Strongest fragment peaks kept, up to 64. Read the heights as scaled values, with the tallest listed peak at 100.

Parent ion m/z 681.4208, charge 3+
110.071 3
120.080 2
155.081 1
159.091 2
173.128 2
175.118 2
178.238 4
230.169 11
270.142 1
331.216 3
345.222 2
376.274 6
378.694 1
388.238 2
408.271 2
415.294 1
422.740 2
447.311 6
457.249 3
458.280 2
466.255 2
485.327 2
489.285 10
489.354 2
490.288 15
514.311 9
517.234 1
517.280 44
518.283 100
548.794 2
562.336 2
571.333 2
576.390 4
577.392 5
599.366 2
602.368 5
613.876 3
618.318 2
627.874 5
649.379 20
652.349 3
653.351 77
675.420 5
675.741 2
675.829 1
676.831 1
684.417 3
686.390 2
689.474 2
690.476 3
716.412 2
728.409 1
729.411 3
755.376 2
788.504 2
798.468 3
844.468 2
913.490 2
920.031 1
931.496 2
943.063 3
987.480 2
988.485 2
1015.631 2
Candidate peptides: {"(tmt)-DIK(tmt)PDNLLLDAK(tmt)": "fairly high, 90%"}
Molecular formula: C84[13C]12H163N18[15N]3O26
Monoisotopic mass: 2041.2392 Da
Backbone bonds with an ion: 9 of 11
Protein: non-specific serine/threonine protein kinase (STK38L, A0ABI7XGD0)
Position in protein: 219-230
Matched peaks: {"y(1) +K(tmt)": 376.27, "y(2) +A": 447.31, "y(3) +D": 562.34, "y(4) +L": 675.42, "y(5) +L": 788.50, "y(7) +NL": 1015.63, "b(2) +(tmt)-DI": 458.28, "b(3) 2+ +K(tmt)": 408.27, "b(5) 2+ +PD": 514.31, "b(6) 2+ +N": 571.33, "b(7) 2+ +L": 627.87, "b(8) 2+ +L": 684.42, "b(10) 2+ +LD": 798.47, "precursor-NH3 3+": 675.74, "intact tag": 230.17}

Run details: Source species: Felis catus. Recorded for this sample: material: kidney cortex. The protease here was trypsin. Mass spectrometer used: Orbitrap Fusion Lumos.